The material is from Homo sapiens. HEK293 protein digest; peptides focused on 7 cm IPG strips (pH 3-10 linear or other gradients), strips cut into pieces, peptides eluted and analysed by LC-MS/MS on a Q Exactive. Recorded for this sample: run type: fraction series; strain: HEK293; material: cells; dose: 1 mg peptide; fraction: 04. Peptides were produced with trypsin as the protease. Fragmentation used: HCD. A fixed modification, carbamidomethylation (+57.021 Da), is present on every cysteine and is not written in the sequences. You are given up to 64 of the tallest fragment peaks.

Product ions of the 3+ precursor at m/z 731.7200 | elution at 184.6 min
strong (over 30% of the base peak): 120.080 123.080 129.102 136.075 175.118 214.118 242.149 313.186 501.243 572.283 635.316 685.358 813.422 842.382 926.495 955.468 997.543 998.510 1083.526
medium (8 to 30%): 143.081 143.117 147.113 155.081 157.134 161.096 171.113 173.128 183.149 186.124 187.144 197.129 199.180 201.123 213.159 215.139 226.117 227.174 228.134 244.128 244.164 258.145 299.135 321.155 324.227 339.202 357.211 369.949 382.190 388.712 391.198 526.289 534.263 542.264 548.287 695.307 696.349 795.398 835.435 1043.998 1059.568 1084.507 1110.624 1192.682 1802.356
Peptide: MLHPDTFIQLALQLAYYR (0.99)
Calculated mass: 2192.1452 Da
Precursor error: -3.2 ppm
Intensity explained: 49%
Source protein: Peroxisomal carnitine O-octanoyltransferase (CROT, Q9UKG9)
Species: Homo sapiens
Residues whose order the peaks leave open: M1-H3, P4-F7, A11-L12
Assignments: {"120.080": "immonium F", "572.283": "y4", "813.422": "y6", "136.075": "immonium Y", "842.382": "b7", "1083.526": "b9", "955.468": "b8", "997.543": "y8", "242.149": "IQ internal", "175.118": "y1", "685.358": "y5", "313.186": "QLA internal", "501.243": "y3", "542.264": "b9^2", "321.155": "y2-NH3", "1110.624": "y9", "382.190": "b3"}